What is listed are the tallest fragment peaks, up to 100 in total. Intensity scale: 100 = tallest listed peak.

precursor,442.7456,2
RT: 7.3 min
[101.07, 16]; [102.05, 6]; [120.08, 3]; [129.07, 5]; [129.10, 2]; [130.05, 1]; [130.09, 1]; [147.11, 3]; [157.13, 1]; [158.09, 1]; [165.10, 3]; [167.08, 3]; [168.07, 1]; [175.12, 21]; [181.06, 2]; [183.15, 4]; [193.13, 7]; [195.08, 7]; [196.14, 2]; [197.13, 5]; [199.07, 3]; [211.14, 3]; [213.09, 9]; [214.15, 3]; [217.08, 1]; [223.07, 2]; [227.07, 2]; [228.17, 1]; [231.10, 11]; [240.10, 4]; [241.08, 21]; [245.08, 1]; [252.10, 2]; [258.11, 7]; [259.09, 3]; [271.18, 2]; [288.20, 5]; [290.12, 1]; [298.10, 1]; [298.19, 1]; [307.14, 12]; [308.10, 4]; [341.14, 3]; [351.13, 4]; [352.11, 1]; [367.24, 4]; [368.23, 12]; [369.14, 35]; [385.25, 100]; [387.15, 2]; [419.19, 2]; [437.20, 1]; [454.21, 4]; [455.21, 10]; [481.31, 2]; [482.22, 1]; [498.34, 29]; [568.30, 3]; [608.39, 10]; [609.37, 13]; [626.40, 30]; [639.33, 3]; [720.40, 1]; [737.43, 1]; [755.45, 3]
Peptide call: EEQLPLR, probability 0.99
Monoisotopic mass: 883.4763 Da
Mass error: +0.4 ppm
Matched intensity: 71%
Bond coverage: 5 of 6
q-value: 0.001
Fragment matches: y3 385.25, b3-H2O 369.14, y5 626.40, y4 498.34, y1 175.12, b2-H2O 241.08, immonium Q 101.07, y5-NH3 609.37, y3-NH3 368.23, a2 231.10, int. EQ 258.11, a1 102.05, y2 288.20, int. EQ-H2O 240.10, int. LP-CO 183.15, y3-H2O 367.24, b2 259.09, int. LP 211.14, y2-NH3 271.18, b3 387.15, y4-NH3 481.31, y6-H2O 737.43, y1-NH3 158.09, b4-H2O 482.22

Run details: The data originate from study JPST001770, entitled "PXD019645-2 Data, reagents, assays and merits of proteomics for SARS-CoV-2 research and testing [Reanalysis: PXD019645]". The digestion used trypsin. Data were collected on Orbitrap Fusion Lumos.